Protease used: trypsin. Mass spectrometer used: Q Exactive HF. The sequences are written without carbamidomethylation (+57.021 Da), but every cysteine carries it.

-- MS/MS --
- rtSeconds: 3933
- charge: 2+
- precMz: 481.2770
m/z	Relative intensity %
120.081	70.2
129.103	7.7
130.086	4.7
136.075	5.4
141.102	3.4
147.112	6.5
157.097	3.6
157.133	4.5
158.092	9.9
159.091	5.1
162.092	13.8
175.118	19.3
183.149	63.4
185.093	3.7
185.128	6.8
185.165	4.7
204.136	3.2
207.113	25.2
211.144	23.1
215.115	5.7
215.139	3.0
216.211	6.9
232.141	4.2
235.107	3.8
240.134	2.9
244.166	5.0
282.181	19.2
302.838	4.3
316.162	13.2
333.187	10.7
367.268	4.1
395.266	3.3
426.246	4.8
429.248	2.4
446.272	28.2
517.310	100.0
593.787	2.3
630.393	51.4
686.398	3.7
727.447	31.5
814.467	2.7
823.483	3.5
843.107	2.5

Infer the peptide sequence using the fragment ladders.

The precursor m/z of 481.2770 at charge 2+ translates to a neutral mass of 960.539 Da.

y ions: C-terminus first, starting mass water plus a proton (19.018):
y1 175.118: +156.100 = R
y2 232.141: +57.023 = G
y3 333.187: +101.046 = T
y4 446.272: +113.085 = L/I
y5 517.310: +71.038 = A
y6 630.393: +113.083 = L/I
y7 727.447: +97.054 = P
y8 814.467: +87.020 = S
Spacing between the final y ion and MH+: 147.08 = F

Peptide: FSPLAITGR | calculated mass: 960.539 Da. These steps cannot tell L from I.

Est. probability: 0.99
Peak annotations: immonium F = 120.081, internal SP-CO = 157.097, internal LA-CO = 157.133, y1-NH3 = 158.092, y1 = 175.118, internal PL-CO = 183.149, internal SP = 185.093, internal LA = 185.128, a2 = 207.113, internal PL = 211.144, y2-NH3 = 215.115, internal IT = 215.139, y2 = 232.141, b2 = 235.107, internal PLA = 282.181, y3-NH3 = 316.162, y3 = 333.187, internal PLAI = 395.266, y4-NH3 = 429.248, y4 = 446.272, y5 = 517.310, y6 = 630.393, y7 = 727.447, y8 = 814.467